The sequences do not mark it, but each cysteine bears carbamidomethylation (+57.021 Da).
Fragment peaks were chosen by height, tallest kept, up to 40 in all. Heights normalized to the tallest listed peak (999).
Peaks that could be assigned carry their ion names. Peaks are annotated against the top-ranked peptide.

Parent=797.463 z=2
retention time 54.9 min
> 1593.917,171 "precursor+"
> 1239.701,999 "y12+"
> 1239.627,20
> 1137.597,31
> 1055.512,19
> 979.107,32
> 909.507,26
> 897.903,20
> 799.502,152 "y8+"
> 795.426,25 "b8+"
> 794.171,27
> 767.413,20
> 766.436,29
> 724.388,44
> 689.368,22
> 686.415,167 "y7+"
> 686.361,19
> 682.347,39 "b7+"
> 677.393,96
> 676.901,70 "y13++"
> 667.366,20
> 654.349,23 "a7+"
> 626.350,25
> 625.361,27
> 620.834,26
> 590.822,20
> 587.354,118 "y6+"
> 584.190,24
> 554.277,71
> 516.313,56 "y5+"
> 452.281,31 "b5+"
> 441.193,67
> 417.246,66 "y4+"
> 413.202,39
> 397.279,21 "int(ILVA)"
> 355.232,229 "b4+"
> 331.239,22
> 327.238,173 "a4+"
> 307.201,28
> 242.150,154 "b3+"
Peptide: AGLLPDDILVAVNGVK, 99%
Elemental formula: C72H124N18O22
Explained intensity: 76%
Cleavages seen: 9 of 15
Source protein: DegP/HtrA-family serine protease (CCNA_02846, A0A0H3CA51)
Location: 348-363
Observed mass: 1592.911 Da
Order not shown by the fragments: A1-L3, N13-K16

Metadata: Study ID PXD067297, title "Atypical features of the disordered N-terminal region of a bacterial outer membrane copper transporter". This one is from Caulobacter vibrioides NA1000. Cleavage enzyme: trypsin. Instrument of acquisition: timsTOF Pro.